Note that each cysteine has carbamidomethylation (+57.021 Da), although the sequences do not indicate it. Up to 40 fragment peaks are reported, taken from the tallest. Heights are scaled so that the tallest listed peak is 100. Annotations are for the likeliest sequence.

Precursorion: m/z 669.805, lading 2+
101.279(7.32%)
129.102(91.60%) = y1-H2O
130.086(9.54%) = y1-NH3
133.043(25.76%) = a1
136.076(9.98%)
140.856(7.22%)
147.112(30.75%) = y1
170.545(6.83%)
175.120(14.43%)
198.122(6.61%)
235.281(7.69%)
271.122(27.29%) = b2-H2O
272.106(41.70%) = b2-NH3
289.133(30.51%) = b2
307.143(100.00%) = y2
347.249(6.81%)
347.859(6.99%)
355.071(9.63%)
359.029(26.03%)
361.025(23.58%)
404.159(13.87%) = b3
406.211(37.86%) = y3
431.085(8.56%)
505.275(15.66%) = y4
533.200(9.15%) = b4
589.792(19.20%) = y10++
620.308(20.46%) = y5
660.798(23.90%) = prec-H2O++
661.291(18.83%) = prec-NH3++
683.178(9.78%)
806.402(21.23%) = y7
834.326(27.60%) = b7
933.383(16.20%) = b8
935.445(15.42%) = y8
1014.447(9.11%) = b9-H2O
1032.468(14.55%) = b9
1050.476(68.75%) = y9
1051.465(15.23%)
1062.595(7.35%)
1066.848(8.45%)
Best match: CKDESVDVVCK (firm, 99%)
PTMs: only the fixed ones
Formula: C53H91N15O21S2
Calculated mass: 1337.5955 Da
Matched intensity: 79%
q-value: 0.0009
Precursor neutral mass: 1337.595 Da
Specificity: one end was not made by the enzyme

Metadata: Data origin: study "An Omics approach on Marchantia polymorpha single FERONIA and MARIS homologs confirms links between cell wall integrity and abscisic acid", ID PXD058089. The analysed material came from Marchantia polymorpha. Conditions of this sample: run type: fraction series; material: thallus with rhizoids; pooled conditions: Tak-1, Tak-2, Mpfer-1, Mpmri-1; extract: strong cation exchange fractionation; fraction: SCX fraction 5. Proteins were subjected to digestion with trypsin. The measurements used Q Exactive Plus as the mass spectrometer and HCD for fragmentation.